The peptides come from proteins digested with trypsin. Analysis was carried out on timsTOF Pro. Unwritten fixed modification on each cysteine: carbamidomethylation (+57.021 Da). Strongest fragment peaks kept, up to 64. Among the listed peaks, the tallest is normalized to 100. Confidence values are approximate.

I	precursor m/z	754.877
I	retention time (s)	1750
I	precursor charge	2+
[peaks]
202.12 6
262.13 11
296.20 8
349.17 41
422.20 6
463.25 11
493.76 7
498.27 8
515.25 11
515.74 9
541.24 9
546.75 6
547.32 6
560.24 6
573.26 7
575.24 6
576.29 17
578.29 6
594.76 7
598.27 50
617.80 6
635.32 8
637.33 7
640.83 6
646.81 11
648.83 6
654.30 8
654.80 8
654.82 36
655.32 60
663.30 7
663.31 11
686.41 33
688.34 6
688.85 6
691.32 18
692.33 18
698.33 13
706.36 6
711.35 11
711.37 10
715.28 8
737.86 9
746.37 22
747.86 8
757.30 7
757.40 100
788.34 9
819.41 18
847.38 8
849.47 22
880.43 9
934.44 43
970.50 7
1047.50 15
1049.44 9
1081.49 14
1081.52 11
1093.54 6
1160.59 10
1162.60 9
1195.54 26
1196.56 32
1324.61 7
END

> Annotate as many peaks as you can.
- 598.27: y10^2+
- 934.44: y8
- 349.17: y3
- 654.82: y11^2+
- 1195.54: y10
- 746.37: precursor-NH3^2+
- 819.41: y7
- 691.32: y6
- 576.29: y5
- 1047.50: b9
- 262.13: y2
- 515.25: b9-H2O^2+
- 1081.52: y9
- 1160.59: b10
- 711.37: y12^2+
- 515.74: b9-NH3^2+
- 296.20: b3-H2O

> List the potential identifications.
SLINFDKDNISDK
Reliability: 99%

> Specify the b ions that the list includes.
b9 and b10.